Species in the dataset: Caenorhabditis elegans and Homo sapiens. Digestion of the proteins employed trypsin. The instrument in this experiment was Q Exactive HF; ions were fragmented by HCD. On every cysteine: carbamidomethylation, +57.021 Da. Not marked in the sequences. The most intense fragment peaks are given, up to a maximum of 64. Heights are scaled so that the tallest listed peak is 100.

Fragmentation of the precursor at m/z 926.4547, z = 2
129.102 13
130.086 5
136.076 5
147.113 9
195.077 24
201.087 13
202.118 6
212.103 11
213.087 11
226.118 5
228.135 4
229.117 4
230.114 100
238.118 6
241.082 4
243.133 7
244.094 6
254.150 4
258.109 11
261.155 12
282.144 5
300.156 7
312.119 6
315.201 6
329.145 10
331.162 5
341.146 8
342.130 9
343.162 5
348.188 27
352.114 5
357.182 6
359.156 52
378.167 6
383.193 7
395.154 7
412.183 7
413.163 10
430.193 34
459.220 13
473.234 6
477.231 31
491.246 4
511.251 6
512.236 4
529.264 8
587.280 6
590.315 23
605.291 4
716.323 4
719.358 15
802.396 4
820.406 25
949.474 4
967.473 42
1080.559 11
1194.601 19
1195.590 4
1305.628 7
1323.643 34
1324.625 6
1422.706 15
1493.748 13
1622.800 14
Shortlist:
1. TQEAVENIFTEIESNK - 99%
PTMs: none | Formula: C79H126N20O31 | Theoretical neutral mass: 1850.8898 Da | Precursor error: +2.7 ppm | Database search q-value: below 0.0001 | Protein: Fatty acid synthase (fasn-1, P91871) | Protein positions: 465-480 | Organism: Caenorhabditis elegans | Neutral mass: 1850.895 Da
Fragment annotation:
129.102 13 y1-H2O
130.086 5 y1-NH3
136.076 5 ?
147.113 9 y1
195.077 24 ?
201.087 13 internal EA
202.118 6 a2
212.103 11 b2-H2O
213.087 11 b2-NH3
226.118 5 ?
228.135 4 internal NI
229.117 4 internal VE
230.114 100 b2
238.118 6 ?
241.082 4 ?
243.133 7 internal EI
244.094 6 internal EN
254.150 4 ?
258.109 11 internal QE
261.155 12 y2
282.144 5 internal EAV-H2O
300.156 7 internal EAV
312.119 6 ?
315.201 6 ?
329.145 10 internal QEA
331.162 5 a3
341.146 8 b3-H2O
342.130 9 b3-NH3
343.162 5 internal VEN
348.188 27 y3
352.114 5 ?
357.182 6 ?
359.156 52 b3
378.167 6 internal FTE
383.193 7 ?
395.154 7 ?
412.183 7 b4-H2O
413.163 10 b4-NH3
430.193 34 b4
459.220 13 y4-H2O
473.234 6 ?
477.231 31 y4
491.246 4 ?
511.251 6 b5-H2O
512.236 4 b5-NH3
529.264 8 b5
587.280 6 ?
590.315 23 y5
605.291 4 ?
716.323 4 ?
719.358 15 y6
802.396 4 y7-H2O
820.406 25 y7
949.474 4 ?
967.473 42 y8
1080.559 11 y9
1194.601 19 y10
1195.590 4 ?
1305.628 7 y11-H2O
1323.643 34 y11
1324.625 6 ?
1422.706 15 y12
1493.748 13 y13
1622.800 14 y14